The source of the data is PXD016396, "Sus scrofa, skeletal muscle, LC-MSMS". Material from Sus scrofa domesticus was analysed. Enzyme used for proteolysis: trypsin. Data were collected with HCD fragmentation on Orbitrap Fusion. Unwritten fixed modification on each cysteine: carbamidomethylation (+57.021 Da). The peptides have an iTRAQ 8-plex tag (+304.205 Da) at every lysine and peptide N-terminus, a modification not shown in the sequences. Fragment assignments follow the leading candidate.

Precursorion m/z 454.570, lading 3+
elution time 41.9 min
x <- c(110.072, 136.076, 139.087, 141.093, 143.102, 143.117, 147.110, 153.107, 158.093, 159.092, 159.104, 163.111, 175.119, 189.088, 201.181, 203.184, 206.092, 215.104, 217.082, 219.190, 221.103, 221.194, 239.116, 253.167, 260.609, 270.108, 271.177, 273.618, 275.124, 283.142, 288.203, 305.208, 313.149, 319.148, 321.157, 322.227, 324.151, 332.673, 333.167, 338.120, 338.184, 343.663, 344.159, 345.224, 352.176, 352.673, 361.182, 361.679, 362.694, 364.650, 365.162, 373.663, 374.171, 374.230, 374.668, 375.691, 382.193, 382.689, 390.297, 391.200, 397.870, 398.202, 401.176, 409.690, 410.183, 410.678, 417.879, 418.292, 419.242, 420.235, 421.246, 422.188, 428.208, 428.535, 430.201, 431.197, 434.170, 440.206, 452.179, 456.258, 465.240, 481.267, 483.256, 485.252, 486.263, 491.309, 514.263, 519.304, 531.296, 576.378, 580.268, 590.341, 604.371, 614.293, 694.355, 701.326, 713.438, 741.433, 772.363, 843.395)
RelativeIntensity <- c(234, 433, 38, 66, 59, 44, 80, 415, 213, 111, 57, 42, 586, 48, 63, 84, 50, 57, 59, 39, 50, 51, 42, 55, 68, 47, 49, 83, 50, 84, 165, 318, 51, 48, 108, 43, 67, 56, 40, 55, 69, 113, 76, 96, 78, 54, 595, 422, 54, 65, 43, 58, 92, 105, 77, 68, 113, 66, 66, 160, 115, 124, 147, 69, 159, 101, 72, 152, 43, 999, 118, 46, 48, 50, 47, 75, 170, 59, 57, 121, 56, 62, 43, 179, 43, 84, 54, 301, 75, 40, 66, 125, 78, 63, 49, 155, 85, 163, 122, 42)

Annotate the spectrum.
y1 (175.12), y2 (338.18), y3 (485.25), y4 (614.29), y5 (701.33), y6 (772.36), y7 (843.40), b1 (420.24), b2 (519.30), b3 (590.34), y1-NH3 (158.09), y2-NH3 (321.16), a2 (491.31), Imm-Y (136.08)

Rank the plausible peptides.
DVAASEFYR [0.99]

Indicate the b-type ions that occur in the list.
b1, b2 and b3.

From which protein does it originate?
Beta-enolase (ENO3, Q1KYT0), residues 245 to 253 (not unique: other genes encoding it, 13).

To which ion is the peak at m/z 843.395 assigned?
Identity of m/z 843.395: y7 - the last 7 residues (AASEFYR), charge 1+.